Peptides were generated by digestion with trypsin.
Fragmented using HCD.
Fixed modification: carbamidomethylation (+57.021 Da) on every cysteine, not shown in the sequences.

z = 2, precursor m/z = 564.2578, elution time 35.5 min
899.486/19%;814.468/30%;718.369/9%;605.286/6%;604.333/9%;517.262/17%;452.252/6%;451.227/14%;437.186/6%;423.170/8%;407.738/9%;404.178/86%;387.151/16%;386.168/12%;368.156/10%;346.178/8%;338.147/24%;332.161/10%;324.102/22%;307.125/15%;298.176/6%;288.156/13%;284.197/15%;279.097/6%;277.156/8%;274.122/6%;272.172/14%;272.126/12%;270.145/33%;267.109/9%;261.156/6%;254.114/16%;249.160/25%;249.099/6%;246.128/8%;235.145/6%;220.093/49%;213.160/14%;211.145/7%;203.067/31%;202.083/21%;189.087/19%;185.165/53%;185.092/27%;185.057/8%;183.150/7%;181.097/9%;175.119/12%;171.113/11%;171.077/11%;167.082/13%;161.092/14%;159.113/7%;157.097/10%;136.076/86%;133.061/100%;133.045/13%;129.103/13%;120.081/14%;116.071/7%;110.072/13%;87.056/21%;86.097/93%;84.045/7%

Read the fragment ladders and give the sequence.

The precursor is at m/z 564.2578, its charge is 2+, and its neutral mass is 1126.501 Da.

y ladder (C-terminus first), start = water + proton (19.018):
y1 133.061: +114.043 = N
y2 220.093: +87.032 = S
y3 307.125: +87.032 = S
y4 404.178: +97.053 = P
y5 517.262: +113.084 = L/I
What remains between the final y ion and the whole peptide (MH+)? 610.25 = residues not identified by this step

b series, reading in from the N-terminus, initial value a proton (1.007):
b2 189.087: +188.080 = perhaps G + M, or S + T (order unknown)
b3 288.156: +99.069 = V

Between the cleavages of b 288.156 and y 517.262, by the precursor mass: 323.10 = perhaps C(+57.02) + Y (order unknown)

Result: <188.080>V<323.10>LPSSN, incomplete where a mass is shown. L stands for leucine or isoleucine, which have the same mass.

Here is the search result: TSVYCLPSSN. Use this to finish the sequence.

TS weighs 188.080, for the gap of 188.080.
YC[Carbamidomethyl] weighs 323.094, for the gap of 323.10.
Peptide mass: 1126.496 Da (calculated).

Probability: 99%
Marked peaks:
133.061	y_1
220.093	y_2
307.125	y_3
404.178	y_4
517.262	y_5
189.087	b_2
288.156	b_3
202.083	y_2-H2O
203.067	y_2-NH3
386.168	y_4-H2O
387.151	y_4-NH3
171.077	b_2-H2O
270.145	b_3-H2O
161.092	a_2
157.097	internal-PS-CO
167.082	internal-PS-H2O
183.150	internal-LP-CO
185.092	internal-PS
211.145	internal-LP
246.128	internal-CL-CO
254.114	internal-PSS-H2O
272.126	internal-PSS
274.122	internal-CL
298.176	internal-LPS
324.102	internal-YC
423.170	internal-VYC
437.186	internal-YCL
86.097	imm. L/I
87.056	imm. N
136.076	imm. Y